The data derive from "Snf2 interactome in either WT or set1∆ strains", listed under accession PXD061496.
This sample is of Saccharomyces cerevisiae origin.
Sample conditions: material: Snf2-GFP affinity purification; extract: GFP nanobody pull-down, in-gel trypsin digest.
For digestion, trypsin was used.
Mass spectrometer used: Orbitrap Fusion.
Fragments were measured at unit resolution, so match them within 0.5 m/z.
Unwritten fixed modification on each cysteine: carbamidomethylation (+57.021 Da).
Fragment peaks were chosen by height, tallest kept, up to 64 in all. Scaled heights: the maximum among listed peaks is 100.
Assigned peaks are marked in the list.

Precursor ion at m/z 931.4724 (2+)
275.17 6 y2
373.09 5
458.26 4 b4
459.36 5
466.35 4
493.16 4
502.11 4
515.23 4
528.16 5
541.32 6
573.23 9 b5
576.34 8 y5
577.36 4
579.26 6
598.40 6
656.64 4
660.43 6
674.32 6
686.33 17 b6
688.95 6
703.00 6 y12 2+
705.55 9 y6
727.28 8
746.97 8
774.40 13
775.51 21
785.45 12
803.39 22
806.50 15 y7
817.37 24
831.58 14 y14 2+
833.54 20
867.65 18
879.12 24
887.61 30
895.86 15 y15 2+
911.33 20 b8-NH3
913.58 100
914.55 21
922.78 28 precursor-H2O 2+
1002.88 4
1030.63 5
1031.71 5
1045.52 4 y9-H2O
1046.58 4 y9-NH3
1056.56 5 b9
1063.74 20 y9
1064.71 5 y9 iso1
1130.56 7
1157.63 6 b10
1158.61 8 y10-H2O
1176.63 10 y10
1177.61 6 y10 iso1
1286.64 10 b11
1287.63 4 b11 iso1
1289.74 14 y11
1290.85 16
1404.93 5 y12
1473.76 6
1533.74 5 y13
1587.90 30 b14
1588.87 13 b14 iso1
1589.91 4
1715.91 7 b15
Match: AEQEDIIEKTESVDKK
Certainty: 99%
Other possibilities: none found
Mods: none | Precursor mass error: -0.8 ppm | Explained intensity: 41% | Bond coverage: 12 of 15 | Species: Saccharomyces cerevisiae | Observed mass: 1860.930 Da